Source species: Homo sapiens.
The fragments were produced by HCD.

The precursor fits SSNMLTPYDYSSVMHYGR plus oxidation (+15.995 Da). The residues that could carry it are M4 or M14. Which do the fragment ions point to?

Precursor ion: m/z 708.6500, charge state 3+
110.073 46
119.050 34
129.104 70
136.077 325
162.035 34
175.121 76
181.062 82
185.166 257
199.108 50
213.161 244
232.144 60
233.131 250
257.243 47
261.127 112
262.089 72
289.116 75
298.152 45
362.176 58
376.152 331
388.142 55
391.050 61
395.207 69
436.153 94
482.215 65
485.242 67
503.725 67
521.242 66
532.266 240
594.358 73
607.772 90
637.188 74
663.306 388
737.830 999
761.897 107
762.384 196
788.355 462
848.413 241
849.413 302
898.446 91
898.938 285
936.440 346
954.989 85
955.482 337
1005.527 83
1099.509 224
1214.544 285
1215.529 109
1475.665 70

The site turns out to be M4: SSNM[Oxidation]LTPYDYSSVMHYGR. The ions y5 at 663.306, y12++ at 737.830 and y13++ at 788.355 fit M4 and not M14.

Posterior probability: 0.99
Fragment annotation: {"175.121": "y1", "232.144": "y2", "395.207": "y3", "532.266": "y4", "663.306": "y5", "762.384": "y6", "849.413": "y7", "936.440": "y8", "1099.509": "y9", "1214.544": "y10", "607.772": "y10++", "737.830": "y12++", "788.355": "y13++", "289.116": "b3", "436.153": "b4", "485.242": "b5-CH4SO", "199.108": "int(TP)", "261.127": "int(M[Oxidation]L)", "262.089": "int(NM[Oxidation])", "362.176": "int(M[Oxidation]LT)", "376.152": "int(PYD)", "110.073": "immonium H", "136.077": "immonium Y"}